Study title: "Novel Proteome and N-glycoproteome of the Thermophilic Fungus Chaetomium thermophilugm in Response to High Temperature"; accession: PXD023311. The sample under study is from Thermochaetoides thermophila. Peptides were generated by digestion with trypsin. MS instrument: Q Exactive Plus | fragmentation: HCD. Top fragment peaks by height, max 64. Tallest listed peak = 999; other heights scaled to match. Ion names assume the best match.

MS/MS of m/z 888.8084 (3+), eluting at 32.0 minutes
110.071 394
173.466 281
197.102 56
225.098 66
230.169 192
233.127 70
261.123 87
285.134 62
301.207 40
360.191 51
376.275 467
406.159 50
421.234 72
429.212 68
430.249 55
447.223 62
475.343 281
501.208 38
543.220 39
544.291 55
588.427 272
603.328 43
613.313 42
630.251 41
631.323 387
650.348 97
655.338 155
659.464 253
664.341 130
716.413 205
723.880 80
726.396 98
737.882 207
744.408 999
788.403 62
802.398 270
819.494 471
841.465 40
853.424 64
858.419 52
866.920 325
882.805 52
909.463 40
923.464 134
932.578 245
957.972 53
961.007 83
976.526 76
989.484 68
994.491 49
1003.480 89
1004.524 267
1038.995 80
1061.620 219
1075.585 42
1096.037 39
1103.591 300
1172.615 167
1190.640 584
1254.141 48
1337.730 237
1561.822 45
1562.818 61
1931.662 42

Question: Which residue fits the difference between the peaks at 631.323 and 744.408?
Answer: The gap is 113.085, which matches leucine or isoleucine (L/I), residue mass 113.084.

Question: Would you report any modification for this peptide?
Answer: Yes, the peptide bears a TMT 6/10/11-plex tag on the N-terminus, carbamidomethylation on C15 and a TMT 6/10/11-plex tag on K19.

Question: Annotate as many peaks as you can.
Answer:
376.275: y(1)
475.343: y(2)
588.427: y(3)
659.464: y(4)
819.494: y(5)
932.578: y(6)
1061.620: y(7)
1337.730: y(9)
1561.822: y(11)
961.007: y(14)^2+
301.207: b(1)
430.249: b(2)
544.291: b(3)
631.323: b(4)
744.408: b(5)
841.465: b(6)
1004.524: b(7)
1103.591: b(8)
664.341: b(10)^2+
737.882: b(11)^2+
802.398: b(12)^2+
866.920: b(13)^2+
923.464: b(14)^2+
1003.480: b(15)^2+
1038.995: b(16)^2+
613.313: b(4)-18
726.396: b(5)-18
1172.615: b(9)-18
655.338: b(10)-18^2+
603.328: a(4)
716.413: a(5)
976.526: a(7)
882.805: precursor-18^3+
197.102: internal SH-28
225.098: internal SH
233.127: internal PY-28
261.123: internal PY
285.134: internal HF
360.191: internal PYV
406.159: internal FEE
447.223: internal PYVS
501.208: internal SHFE
543.220: internal HFEE
110.071: H immonium
230.169: intact tag
1562.818: y(11) isotope

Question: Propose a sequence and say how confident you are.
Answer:
- [TMT6plex]-AENSIPYVSHFEELC[Carbamidomethyl]ALVK[TMT6plex] (very high)